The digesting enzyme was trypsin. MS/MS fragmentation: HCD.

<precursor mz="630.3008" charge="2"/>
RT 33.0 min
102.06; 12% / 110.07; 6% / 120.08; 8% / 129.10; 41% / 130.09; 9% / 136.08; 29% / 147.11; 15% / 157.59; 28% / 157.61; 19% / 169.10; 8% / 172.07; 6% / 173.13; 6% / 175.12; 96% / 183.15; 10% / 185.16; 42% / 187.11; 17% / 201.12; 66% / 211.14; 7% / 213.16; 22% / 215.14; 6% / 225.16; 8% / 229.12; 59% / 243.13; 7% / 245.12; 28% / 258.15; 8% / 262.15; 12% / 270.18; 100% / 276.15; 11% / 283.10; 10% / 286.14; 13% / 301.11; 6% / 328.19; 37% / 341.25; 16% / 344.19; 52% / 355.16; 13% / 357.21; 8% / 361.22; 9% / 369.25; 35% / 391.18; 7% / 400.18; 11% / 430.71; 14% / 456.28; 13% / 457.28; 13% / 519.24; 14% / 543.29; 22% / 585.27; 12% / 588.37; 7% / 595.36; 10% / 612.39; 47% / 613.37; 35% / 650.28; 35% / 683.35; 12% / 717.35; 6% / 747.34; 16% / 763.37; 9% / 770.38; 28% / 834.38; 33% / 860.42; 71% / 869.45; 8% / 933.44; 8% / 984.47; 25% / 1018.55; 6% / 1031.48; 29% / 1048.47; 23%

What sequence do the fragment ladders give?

The precursor ion (m/z 630.3008, charge 2+) has a neutral mass of 1258.587 Da.

y ladder, read from the C-terminal end, beginning with water plus a proton (19.018):
y1 147.11: +128.09 = K
y2 276.15: +129.04 = E
y3 391.18: +115.03 = D
y4 519.24: +128.06 = Q
y5 650.28: +131.04 = M
y6 763.37: +113.09 = L/I
y7 860.42: +97.05 = P
y9 1031.48: +171.06 = tentatively G + N, order unknown
From the final y ion to the whole peptide (MH+): 228.11 = tentatively D + L/I, or E + V, order unknown

With a proton (1.007) as the starting point, the b ladder from the N-terminus reads:
b2 229.12: +228.11 = tentatively D + L/I, or E + V, or M + P, order unknown
b3 286.14: +57.02 = G
b4 400.18: +114.04 = N

Reading, N- to C-terminus: <228.11>GNPLMQDEK (unresolved stretches are given as masses). L is written for L/I.

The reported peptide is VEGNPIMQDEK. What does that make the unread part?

Gap 228.11 -> VE (228.111)
The peptide's calculated mass is 1258.586 Da.

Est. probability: 0.99
Peak assignments: {"102.06": "Imm-E", "129.10": "y1-18", "130.09": "y1-17", "147.11": "y1", "201.12": "a2", "229.12": "b2", "258.15": "a3", "276.15": "y2", "283.10": "int. EGN-18", "286.14": "b3", "301.11": "int. EGN", "391.18": "y3", "400.18": "b4", "430.71": "y7^2", "519.24": "y4", "585.27": "int. PIMQD", "650.28": "y5", "763.37": "y6", "860.42": "y7", "1031.48": "y9"}